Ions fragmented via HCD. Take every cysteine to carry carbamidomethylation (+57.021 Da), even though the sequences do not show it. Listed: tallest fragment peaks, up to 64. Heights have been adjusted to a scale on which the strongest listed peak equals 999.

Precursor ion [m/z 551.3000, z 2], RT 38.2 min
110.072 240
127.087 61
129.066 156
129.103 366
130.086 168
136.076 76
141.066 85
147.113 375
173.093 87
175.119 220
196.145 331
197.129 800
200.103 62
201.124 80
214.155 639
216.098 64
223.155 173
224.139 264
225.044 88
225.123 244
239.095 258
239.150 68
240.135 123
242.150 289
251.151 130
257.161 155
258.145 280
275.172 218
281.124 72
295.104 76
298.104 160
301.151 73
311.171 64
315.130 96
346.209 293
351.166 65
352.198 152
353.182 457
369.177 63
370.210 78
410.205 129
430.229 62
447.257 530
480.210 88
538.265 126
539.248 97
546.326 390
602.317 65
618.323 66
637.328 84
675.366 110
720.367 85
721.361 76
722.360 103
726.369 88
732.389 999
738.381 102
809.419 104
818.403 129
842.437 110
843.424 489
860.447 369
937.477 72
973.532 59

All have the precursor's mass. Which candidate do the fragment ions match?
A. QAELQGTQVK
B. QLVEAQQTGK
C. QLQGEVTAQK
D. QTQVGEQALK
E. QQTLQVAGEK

C.

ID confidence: 0.99
Ion assignments: 147.113 -> y1; 275.172 -> y2; 346.209 -> y3; 447.257 -> y4; 546.326 -> y5; 675.366 -> y6; 732.389 -> y7; 860.447 -> y8; 973.532 -> y9; 242.150 -> b2; 370.210 -> b3; 129.103 -> y1-18; 130.086 -> y1-17; 257.161 -> y2-18; 258.145 -> y2-17; 430.229 -> y4-17; 842.437 -> y8-18; 843.424 -> y8-17; 224.139 -> b2-18; 225.123 -> b2-17; 352.198 -> b3-18; 353.182 -> b3-17; 410.205 -> b4-17; 538.265 -> b5-18; 539.248 -> b5-17; 637.328 -> b6-18; 738.381 -> b7-18; 809.419 -> b8-18; 937.477 -> b9-18; 214.155 -> a2; 173.093 -> int(TA); 200.103 -> int(AQ); 201.124 -> int(VT); 301.151 -> int(TAQ); 315.130 -> int(QGE)